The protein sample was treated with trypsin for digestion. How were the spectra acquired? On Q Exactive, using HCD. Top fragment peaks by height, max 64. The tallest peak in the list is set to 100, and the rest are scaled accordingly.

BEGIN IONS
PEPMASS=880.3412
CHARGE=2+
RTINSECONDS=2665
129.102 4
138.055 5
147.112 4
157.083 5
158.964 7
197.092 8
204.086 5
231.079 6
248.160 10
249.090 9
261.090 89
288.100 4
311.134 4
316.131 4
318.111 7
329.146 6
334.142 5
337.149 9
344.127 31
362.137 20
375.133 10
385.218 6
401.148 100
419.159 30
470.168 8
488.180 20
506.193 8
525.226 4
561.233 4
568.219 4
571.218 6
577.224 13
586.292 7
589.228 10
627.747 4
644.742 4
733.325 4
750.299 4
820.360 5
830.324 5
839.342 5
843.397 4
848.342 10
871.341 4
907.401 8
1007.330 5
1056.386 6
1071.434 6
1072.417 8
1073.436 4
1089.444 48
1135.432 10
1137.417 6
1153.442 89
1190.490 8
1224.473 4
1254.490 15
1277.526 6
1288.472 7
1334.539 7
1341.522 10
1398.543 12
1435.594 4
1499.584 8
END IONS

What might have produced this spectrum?
[+42.0106]-AM[+15.9949]TGSTPC[+45.9877]SSM[+15.9949]SNHTK 99%

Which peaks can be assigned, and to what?
m/z 147.112: y1
m/z 248.160: y2
m/z 385.218: y3
m/z 586.292: y5
m/z 733.325: y6
m/z 820.360: y7
m/z 1056.386: y9
m/z 1153.442: y10
m/z 577.224: y10^2
m/z 1254.490: y11
m/z 627.747: y11^2
m/z 1341.522: y12
m/z 1398.543: y13
m/z 1499.584: y14
m/z 750.299: y14^2
m/z 261.090: b2
m/z 362.137: b3
m/z 419.159: b4
m/z 506.193: b5
m/z 129.102: y1-H2O
m/z 843.397: y8-CH4SO
m/z 1089.444: y10-CH4SO
m/z 1135.432: y10-H2O
m/z 568.219: y10-H2O^2
m/z 1190.490: y11-CH4SO
m/z 1277.526: y12-CH4SO
m/z 1334.539: y13-CH4SO
m/z 1435.594: y14-CH4SO
m/z 197.092: b2-CH4SO
m/z 344.127: b3-H2O
m/z 401.148: b4-H2O
m/z 488.180: b5-H2O
m/z 589.228: b6-H2O
m/z 334.142: a3
m/z 848.342: precursor-CH4SO^2
m/z 871.341: precursor-H2O^2
m/z 231.079: int(M[+15.9949]T-H2O)
m/z 249.090: int(M[+15.9949]T)

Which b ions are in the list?
b2, b3, b4 and b5.